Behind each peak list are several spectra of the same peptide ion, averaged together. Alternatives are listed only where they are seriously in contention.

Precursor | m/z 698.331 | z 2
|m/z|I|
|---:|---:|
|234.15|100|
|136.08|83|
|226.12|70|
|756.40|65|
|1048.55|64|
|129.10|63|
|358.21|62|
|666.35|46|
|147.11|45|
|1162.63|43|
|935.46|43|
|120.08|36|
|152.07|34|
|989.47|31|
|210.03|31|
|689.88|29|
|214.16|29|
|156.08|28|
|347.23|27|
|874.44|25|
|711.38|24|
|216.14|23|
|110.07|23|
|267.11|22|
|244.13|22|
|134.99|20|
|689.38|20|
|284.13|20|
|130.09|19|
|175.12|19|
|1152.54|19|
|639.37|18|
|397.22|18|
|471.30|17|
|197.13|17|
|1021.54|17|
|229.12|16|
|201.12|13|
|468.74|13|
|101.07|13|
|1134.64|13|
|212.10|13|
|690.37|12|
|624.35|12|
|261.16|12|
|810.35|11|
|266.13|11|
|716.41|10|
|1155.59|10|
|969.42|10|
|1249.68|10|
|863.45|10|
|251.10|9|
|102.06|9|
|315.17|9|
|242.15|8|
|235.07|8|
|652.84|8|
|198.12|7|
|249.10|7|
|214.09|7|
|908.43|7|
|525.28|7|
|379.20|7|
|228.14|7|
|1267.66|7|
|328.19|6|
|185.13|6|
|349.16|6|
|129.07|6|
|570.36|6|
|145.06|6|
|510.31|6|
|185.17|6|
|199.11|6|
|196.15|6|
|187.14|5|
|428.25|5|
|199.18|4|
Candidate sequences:
1) GSVYDYSNLIQH (0.99)
Elemental formula: C62H90N16O21
Calculated mass: 1394.6466 Da
Bonds covered: 10 of 11
Peak annotations:
immonium Q: 101.07
immonium H: 110.07
immonium Y: 136.08
b2: 145.06
y1: 156.08
a3: 216.14
b3-H2O: 226.12
b3: 244.13
y2-H2O: 266.13
y2-NH3: 267.11
y2: 284.13
int SNL: 315.17
y3-H2O: 379.20
y3: 397.22
int SNLI: 428.25
y4: 510.31
y5: 624.35
y6: 711.38
y7: 874.44
y8: 989.47
y9: 1152.54

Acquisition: Taxonomy: Escherichia coli. How were the ions fragmented? By HCD.